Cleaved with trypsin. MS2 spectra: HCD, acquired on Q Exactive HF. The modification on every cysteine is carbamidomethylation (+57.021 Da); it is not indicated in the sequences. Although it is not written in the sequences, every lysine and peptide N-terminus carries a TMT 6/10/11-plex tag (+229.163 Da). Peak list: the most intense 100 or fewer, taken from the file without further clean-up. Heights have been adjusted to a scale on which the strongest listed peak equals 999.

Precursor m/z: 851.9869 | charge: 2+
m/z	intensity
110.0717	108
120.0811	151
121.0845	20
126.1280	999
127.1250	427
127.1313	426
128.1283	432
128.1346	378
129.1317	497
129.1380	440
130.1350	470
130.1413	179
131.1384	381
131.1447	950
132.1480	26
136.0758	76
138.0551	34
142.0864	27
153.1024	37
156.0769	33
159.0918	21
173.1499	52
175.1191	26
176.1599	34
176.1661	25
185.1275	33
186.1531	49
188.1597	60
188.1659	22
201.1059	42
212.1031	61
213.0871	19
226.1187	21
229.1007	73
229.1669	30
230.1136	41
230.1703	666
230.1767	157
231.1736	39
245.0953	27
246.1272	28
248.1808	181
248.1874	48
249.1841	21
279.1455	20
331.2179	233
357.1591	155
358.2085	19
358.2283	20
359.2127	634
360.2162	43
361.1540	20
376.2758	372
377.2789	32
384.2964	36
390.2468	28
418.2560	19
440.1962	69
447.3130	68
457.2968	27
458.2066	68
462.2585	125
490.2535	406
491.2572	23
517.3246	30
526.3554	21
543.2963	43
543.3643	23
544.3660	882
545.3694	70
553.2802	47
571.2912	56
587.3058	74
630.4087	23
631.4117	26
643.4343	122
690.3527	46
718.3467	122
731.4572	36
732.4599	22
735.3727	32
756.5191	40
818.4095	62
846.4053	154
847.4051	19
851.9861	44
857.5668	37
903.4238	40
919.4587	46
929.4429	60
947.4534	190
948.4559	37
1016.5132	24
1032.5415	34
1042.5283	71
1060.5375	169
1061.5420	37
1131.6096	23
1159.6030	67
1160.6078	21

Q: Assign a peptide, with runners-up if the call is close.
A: EMPMQTLVPAK (near certain)

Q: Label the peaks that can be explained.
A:
| m/z | ion |
|---|---|
| 376.28 | y1 +K |
| 447.31 | y2 +A |
| 544.37 | y3 +P |
| 643.43 | y4 +V |
| 756.52 | y5 +L |
| 857.57 | y6 +T |
| 359.21 | b1 +E |
| 490.25 | b2 +M |
| 587.31 | b3 +P |
| 718.35 | b4 +M |
| 846.41 | b5 +Q |
| 947.45 | b6 +T |
| 1060.54 | b7 +L |
| 1159.60 | b8 +V |
| 526.36 | y3-H2O |
| 929.44 | b6-H2O |
| 1042.53 | b7-H2O |
| 331.22 | a1 |
| 462.26 | a2 |
| 690.35 | a4 |
| 818.41 | a5 |
| 919.46 | a6 |
| 1032.54 | a7 |
| 1131.61 | a8 |
| 851.99 | precursor^2 |
| 201.11 | internal-MP-CO |
| 212.10 | internal-QT-H2O |
| 229.10 | internal-MP |
| 230.11 | internal-QT |
| 357.16 | internal-PMQ |
| 361.15 | internal-MQT |
| 458.21 | internal-PMQT |
| 571.29 | internal-PMQTL |
| 230.17 | intact tag |
| 126.13 | reporter |
| 127.13 | reporter |
| 127.13 | reporter |
| 128.13 | reporter |
| 128.13 | reporter |
| 129.13 | reporter |
| 129.14 | reporter |
| 130.14 | reporter |
| 130.14 | reporter |
| 131.14 | reporter |
| 131.14 | reporter |
| 132.15 | reporter+i |
| 231.17 | intact tag+i |
| 360.22 | b1+i |
| 377.28 | y1+i |
| 491.26 | b2+i |
| 545.37 | y3+i |
| 847.41 | b5+i |
| 948.46 | b6+i |
| 1061.54 | b7+i |
| 1160.61 | b8+i |

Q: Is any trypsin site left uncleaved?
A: Zero.